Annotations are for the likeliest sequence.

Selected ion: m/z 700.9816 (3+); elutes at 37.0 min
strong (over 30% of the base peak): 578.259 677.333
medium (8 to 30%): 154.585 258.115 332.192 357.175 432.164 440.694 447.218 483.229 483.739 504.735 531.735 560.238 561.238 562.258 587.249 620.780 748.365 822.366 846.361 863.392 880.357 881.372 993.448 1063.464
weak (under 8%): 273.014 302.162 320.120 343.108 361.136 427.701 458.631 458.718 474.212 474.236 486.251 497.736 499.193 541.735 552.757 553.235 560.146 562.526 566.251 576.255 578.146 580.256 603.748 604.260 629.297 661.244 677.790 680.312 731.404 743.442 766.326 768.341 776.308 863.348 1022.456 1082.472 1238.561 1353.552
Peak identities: y3 (332.19); int ADAV (357.18); int SSAD (361.14); b7^2+ (440.69); y4 (447.22); y9-H2O^2+ (458.72); b9-H2O^2+ (531.74); b4 (561.24); y5 (578.26); y6 (677.33); y7 (748.37); y8-NH3 (846.36); y8 (863.39); b7 (880.36); b8 (993.45); b11 (1238.56); b12 (1353.55)
Possible identities:
- FFEHFGDLSSADAVMN[Deamidated]NAK (95%)
Modifications: deamidation on N16 | Calculated monoisotopic mass: 2099.9259 Da | Mass error: -1.4 ppm | Intensity explained: 47% | Bond coverage: 9 of 18 | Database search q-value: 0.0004 | Observed mass: 2099.923 Da | Residues whose order the peaks leave open: F1-H4, F5-D7, S9-A11, N17-K19

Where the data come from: Source organism: Ovis aries. Proteins were cut into peptides with trypsin. The experiment used timsTOF Pro as its mass spectrometer.